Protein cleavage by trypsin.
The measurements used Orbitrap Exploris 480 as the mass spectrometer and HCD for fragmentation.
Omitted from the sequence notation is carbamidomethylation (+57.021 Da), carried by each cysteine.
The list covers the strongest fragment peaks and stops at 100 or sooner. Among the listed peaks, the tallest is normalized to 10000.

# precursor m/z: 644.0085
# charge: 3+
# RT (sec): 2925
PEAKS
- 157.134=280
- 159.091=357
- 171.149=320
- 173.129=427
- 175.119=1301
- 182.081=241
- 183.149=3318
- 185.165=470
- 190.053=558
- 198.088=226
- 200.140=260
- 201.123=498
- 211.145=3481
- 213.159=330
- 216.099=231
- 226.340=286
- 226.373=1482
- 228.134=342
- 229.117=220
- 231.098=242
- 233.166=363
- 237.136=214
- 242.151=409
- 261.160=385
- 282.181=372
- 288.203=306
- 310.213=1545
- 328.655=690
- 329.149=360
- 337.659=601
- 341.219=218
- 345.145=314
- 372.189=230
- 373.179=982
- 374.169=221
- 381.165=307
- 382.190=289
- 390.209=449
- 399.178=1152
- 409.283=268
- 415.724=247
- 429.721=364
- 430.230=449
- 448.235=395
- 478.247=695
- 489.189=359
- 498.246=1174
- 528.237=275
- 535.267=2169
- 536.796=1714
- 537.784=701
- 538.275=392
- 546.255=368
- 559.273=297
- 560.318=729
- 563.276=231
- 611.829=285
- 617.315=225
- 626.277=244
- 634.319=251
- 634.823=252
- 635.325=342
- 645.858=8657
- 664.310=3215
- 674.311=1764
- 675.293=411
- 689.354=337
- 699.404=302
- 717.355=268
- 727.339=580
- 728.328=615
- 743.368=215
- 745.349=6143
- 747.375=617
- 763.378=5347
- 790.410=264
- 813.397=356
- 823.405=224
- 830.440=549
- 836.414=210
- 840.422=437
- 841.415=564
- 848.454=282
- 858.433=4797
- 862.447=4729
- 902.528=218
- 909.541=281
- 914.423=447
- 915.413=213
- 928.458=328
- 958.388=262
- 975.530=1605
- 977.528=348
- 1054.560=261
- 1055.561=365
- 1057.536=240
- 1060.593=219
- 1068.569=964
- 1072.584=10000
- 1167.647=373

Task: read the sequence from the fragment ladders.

The uncharged mass of the precursor at m/z 644.0085 (3+) is 1929.004 Da.

y series from the C-terminal end, starting value H2O + H+ (19.018):
y1 175.119: +156.101 = R
y2 288.203: +113.084 = L/I
y3 448.235: +160.032 = C(+57.02)
y4 535.267: +87.032 = S
y5 664.310: +129.043 = E
y6 763.378: +99.068 = V
y7 862.447: +99.069 = V
y8 975.530: +113.083 = L/I
y9 1072.584: +97.054 = P
Last y -> MH+ (whole peptide): 857.43 = a gap, left open

With a proton (1.007) as the starting point, the b ladder from the N-terminus reads:
b 372.189: +371.182 = a gap, left open
b 546.255: +174.066 = tentatively S + S
b 674.311: +128.056 = Q
b 745.349: +71.038 = A
b 858.433: +113.084 = L/I
b 1068.569: +210.136 = possibly L/I + P
b 1167.647: +99.078 = V

The steps fix (371.182 Da)(174.066 Da)QALPLVVESCLR, where a mass stands for residues that they leave open. Each L may be isoleucine.

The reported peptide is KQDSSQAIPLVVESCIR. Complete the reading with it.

KQD weighs 371.180, for the gap of 371.182.
SS weighs 174.064, for the gap of 174.066.
Total: 1928.999 Da calculated, 1929.004 Da from the precursor.

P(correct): 99%
Assignments: 1072.58 [y9]; 745.35 [b7]; 763.38 [y6]; 858.43 [b8]; 862.45 [y7]; 211.15 [int(IP)]; 183.15 [int(IP-CO)]; 664.31 [y5]; 535.27 [y4]; 674.31 [b6]; 536.80 [y9(2+)]; 975.53 [y8]; 310.21 [int(PLV)]; 175.12 [y1]; 373.18 [b7(2+)]; 1068.57 [b10]; 478.25 [b9(2+)]; 328.66 [b6-H2O(2+)]; 728.33 [b7-NH3]; 337.66 [b6(2+)]; 727.34 [b7-H2O]; 841.42 [b8-NH3]; 830.44 [a8]; 201.12 [int(VE-CO)]; 185.17 [int(LV-CO)]; 840.42 [b8-H2O]; 448.24 [y3]; 1167.65 [b11]; 282.18 [int(AIP)]; 546.26 [b5]; 1055.56 [y9-NH3]; 429.72 [b8(2+)]; 329.15 [b6-NH3(2+)]; 813.40 [b15-NH3(2+)]; 213.16 [int(LV)]; 288.20 [y2]; 382.19 [y6(2+)]; 528.24 [b5-H2O]; 409.28 [int(PLVV)]; 717.36 [a7]; 216.10 [int(SQ)]; 372.19 [b3]; 198.09 [int(SQ-H2O)]; 374.17 [int(SSQA)]; 229.12 [int(VE)]